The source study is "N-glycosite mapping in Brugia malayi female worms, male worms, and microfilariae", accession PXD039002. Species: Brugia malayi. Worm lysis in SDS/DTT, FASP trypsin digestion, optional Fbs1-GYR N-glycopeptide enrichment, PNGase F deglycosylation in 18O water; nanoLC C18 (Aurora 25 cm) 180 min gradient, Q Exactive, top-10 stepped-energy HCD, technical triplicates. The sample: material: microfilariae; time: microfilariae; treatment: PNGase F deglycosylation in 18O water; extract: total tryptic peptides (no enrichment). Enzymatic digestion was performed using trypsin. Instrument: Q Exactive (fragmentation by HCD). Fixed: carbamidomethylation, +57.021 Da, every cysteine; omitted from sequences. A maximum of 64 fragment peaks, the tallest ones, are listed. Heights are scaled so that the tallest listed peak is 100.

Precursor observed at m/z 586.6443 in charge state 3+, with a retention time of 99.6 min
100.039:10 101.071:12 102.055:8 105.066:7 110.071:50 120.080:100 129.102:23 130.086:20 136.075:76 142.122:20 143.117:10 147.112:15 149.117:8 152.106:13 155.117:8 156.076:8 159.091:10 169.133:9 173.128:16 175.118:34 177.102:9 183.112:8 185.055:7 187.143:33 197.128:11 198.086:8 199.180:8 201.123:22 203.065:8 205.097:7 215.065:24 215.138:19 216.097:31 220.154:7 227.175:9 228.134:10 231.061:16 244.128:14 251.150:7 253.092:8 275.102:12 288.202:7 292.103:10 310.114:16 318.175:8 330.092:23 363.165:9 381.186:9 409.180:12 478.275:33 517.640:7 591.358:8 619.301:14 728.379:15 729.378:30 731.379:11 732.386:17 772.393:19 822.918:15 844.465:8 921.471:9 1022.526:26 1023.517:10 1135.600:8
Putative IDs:
1) LTVGDHITGGDTIGFVR, probability 99%
PTMs: none
Elemental formula: C77H124N22O25
Monoisotopic mass: 1756.9108 Da
Mass error: +0.2 ppm
Share of listed intensity explained: 41%
Bond coverage: 8 of 16
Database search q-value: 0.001
Protein match: H(+)-transporting two-sector ATPase (bma-vha-13, A0A0J9XZN0)
Organism: Brugia malayi
Neutral mass: 1756.911 Da
Residues the ladder does not order: V3-H6, G9-T12, G14-V16
Assigned peaks:
100.039 10 ?
101.071 12 ?
102.055 8 ?
105.066 7 ?
110.071 50 immonium H
120.080 100 immonium F
129.102 23 ?
130.086 20 ?
136.075 76 ?
142.122 20 ?
143.117 10 ?
147.112 15 ?
149.117 8 ?
152.106 13 ?
155.117 8 ?
156.076 8 ?
159.091 10 ?
169.133 9 ?
173.128 16 ?
175.118 34 y1
177.102 9 ?
183.112 8 ?
185.055 7 ?
187.143 33 a2
197.128 11 b2-H2O
198.086 8 int(TGG-H2O)
199.180 8 ?
201.123 22 ?
203.065 8 ?
205.097 7 ?
215.065 24 ?
215.138 19 b2
216.097 31 int(TGG)
220.154 7 ?
227.175 9 ?
228.134 10 ?
231.061 16 ?
244.128 14 ?
251.150 7 ?
253.092 8 ?
275.102 12 ?
288.202 7 ?
292.103 10 ?
310.114 16 int(GDH)
318.175 8 ?
330.092 23 ?
363.165 9 ?
381.186 9 ?
409.180 12 int(VGDH)
478.275 33 y4
517.640 7 ?
591.358 8 y5
619.301 14 ?
728.379 15 ?
729.378 30 ?
731.379 11 ?
732.386 17 ?
772.393 19 y15 2+
822.918 15 y16 2+
844.465 8 ?
921.471 9 y9
1022.526 26 y10
1023.517 10 ?
1135.600 8 y11